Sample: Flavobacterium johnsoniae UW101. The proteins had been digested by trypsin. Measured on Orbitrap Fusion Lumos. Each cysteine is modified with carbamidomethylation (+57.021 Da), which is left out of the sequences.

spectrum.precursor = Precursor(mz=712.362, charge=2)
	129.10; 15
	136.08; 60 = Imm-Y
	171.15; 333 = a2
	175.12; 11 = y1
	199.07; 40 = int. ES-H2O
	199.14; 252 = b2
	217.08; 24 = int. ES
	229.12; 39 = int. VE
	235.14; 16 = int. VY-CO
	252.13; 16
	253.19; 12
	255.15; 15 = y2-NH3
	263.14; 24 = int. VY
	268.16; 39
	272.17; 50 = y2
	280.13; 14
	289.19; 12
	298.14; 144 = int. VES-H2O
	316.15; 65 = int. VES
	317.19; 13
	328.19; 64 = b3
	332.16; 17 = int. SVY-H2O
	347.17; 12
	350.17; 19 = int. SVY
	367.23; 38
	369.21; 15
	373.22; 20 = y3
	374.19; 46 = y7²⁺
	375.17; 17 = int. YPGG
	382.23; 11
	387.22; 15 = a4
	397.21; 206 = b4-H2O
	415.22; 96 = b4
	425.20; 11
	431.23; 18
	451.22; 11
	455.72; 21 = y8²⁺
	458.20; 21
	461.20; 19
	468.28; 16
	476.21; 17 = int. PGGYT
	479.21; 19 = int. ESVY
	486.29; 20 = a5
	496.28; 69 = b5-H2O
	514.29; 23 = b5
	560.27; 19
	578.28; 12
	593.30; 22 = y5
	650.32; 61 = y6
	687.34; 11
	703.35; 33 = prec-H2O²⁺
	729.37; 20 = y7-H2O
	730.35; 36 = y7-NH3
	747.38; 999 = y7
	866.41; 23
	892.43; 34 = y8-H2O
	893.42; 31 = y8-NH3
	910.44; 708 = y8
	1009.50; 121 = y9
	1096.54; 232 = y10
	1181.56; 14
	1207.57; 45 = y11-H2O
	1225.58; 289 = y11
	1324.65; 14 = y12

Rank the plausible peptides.
VVESVYPGGYTPR (almost certain)